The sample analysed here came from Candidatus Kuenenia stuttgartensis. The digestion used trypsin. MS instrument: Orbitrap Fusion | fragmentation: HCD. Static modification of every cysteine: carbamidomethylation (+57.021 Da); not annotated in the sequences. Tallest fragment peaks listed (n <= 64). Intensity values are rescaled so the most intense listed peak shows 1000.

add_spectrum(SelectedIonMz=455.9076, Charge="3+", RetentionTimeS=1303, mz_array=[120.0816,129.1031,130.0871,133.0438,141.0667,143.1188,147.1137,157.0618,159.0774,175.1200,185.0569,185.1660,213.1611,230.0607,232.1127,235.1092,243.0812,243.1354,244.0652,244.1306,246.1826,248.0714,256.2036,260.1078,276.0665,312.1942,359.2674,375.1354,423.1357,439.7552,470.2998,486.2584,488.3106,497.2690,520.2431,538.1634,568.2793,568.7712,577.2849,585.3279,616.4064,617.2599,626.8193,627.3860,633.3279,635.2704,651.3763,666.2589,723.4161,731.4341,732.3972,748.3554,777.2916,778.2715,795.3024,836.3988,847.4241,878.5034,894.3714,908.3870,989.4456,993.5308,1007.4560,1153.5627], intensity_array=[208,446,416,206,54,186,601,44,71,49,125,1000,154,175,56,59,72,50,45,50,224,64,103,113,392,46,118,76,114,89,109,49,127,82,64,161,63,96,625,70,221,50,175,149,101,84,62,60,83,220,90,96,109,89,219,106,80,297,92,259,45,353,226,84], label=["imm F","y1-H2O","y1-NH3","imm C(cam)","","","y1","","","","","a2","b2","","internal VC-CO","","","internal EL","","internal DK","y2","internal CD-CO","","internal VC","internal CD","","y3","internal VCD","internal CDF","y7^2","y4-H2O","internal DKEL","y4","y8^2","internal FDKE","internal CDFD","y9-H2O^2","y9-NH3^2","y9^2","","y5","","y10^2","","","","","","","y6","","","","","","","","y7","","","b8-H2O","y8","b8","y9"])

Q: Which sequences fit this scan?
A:
* LVCDFDKELVK, probability 99%

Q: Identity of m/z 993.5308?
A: m/z 993.5308: y8, the last 8 residues (DFDKELVK), charge 1+.

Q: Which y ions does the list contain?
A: y1, y2, y3, y4, y5, y6, y7, y8, y9 and y10.

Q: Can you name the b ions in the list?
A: b2 and b8.